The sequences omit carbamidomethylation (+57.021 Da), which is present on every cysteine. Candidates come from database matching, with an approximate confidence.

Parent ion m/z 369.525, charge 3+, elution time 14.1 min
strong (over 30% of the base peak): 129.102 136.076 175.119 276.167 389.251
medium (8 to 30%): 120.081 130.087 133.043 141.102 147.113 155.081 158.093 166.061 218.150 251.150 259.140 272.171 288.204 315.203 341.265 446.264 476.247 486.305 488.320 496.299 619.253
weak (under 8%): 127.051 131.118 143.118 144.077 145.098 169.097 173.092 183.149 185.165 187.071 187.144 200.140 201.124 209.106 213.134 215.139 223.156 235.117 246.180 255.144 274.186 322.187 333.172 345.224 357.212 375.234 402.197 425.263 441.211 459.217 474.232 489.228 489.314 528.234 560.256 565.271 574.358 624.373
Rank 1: KSGEGCVITR
Confidence: 99%
Intensity explained: 35%; Bonds covered: 6 of 9; Source protein: Acid ceramidase (Asah1, Q9WV54); Position in protein: 286-295; Organism: Mus musculus; Measured neutral mass: 1105.553 Da; Order not fixed by the main ion series: K1-E4
Peak labels:
- 133.043: imm. C(cam)
- 158.093: y1-NH3
- 175.119: y1
- 255.144: b3-H2O
- 259.140: y2-NH3
- 276.167: y2
- 389.251: y3
- 402.197: b4
- 441.211: b5-H2O
- 459.217: b5
- 488.320: y4
- 619.253: b6

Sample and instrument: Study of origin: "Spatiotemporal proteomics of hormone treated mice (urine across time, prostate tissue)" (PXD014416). Organism(s): Mus musculus. The sample: material: prostate; treatment: untreated; time: 8 weeks. The proteins had been digested by trypsin. Tandem mass spectra were obtained on Q Exactive by means of HCD fragmentation.